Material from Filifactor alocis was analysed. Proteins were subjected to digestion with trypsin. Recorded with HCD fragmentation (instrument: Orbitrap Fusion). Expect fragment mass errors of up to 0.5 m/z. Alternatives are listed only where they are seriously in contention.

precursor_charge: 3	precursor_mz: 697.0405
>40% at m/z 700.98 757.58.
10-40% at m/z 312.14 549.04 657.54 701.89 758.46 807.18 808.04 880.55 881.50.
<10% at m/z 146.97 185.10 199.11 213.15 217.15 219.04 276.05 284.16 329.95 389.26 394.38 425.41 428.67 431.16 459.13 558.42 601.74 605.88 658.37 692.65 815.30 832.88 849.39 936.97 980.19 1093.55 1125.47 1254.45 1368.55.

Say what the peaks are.
146.97 [y1] | 199.11 [b2-18] | 217.15 [b2] | 276.05 [y2] | 312.14 [b3-18] | 329.95 [b3] | 389.26 [y3] | 459.13 [b4-18] | 657.54 [y11^2+] | 700.98 [y12^2+] | 757.58 [y13^2+] | 807.18 [y14^2+] | 880.55 [y15^2+] | 936.97 [y16^2+]

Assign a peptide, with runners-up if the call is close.
ESLFVLSPVNRPTEMLEK (99%)